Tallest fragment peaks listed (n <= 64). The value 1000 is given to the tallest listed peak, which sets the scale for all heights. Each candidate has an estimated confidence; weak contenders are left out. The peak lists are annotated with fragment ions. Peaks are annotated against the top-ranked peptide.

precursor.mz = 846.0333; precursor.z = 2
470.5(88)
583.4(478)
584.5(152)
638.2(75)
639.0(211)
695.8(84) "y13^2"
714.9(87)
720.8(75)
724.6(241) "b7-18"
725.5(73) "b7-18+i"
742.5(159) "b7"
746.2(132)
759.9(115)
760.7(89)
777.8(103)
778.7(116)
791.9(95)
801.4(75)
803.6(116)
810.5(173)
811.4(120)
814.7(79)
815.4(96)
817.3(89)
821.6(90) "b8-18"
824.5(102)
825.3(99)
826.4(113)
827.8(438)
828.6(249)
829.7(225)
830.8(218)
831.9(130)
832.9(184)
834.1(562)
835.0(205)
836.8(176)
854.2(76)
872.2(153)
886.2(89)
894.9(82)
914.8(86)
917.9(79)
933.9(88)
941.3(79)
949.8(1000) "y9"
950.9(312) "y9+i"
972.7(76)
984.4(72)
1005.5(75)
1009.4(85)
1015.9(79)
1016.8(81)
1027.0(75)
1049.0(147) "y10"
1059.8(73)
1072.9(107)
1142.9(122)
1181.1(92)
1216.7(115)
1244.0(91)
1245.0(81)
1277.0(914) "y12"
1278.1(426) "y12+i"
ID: ITSLPMVPPIVVALLK [0.90]
Modified residues: none | Chemical formula: C81H143N17O19S | Monoisotopic mass: 1690.0467 Da | Precursor error: +3.2 ppm | Intensity explained: 32% | Backbone bonds with an ion: 4 of 15 | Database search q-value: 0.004 | Residues the ladder does not order: I1-S3, P5-M6, P8-K16

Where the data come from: Organism of origin: Selaginella moellendorffii. Sample conditions: run type: fraction series; material: green tissue; extract: native protein extract, size exclusion chromatography; fraction: SEC fraction 20. Cleaved with trypsin. Spectra from Orbitrap Fusion Lumos. The fragment scans are low resolution (about ±0.5 m/z).